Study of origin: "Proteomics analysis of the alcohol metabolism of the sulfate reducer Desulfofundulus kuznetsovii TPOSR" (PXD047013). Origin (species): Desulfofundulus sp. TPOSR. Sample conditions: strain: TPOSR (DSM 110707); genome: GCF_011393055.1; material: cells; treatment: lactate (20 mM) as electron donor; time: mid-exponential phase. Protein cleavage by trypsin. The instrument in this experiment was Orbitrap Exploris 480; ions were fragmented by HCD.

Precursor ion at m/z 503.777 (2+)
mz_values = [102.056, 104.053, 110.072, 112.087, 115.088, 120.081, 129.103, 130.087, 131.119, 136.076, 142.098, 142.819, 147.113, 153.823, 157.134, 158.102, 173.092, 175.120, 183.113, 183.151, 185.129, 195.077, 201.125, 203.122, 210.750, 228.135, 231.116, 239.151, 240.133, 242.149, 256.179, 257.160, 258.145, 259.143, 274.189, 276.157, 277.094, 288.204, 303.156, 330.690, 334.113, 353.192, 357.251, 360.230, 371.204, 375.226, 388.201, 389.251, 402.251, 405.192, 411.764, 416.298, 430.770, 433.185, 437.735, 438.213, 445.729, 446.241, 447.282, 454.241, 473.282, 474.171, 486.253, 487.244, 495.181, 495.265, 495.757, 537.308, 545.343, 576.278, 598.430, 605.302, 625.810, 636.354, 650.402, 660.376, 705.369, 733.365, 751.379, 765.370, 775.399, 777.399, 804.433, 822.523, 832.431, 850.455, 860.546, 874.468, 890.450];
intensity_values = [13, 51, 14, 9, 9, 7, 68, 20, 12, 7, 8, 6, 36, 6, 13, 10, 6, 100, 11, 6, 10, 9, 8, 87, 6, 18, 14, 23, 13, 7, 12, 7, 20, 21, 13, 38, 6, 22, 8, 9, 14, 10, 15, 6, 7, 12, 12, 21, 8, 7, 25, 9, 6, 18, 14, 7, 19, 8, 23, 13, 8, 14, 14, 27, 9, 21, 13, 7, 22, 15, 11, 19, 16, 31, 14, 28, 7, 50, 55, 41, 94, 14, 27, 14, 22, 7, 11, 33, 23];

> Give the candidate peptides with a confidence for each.
VRDYAQVR
ID confidence: 99%

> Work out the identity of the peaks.
y1 (175.120); y2 (274.189); y3 (402.251); y4 (473.282); y5 (636.354); y6 (751.379); y7(2+) (454.241); b2 (256.179); b3 (371.204); b5 (605.302); b5(2+) (303.156); b6 (733.365); b7 (832.431); y2-17 (257.160); y7-17 (890.450); y7-17(2+) (445.729); b2-17 (239.151); b3-18 (353.192); a6 (705.369); parent-17(2+) (495.265); immonium R-17 (112.087); immonium Y (136.076)
Likely also present: LASHKLPIK (2+, m/z 503.83): y1 (147.113); b2 (185.129); y3 (357.251); y5 (598.430); b6 (650.402); y7 (822.523)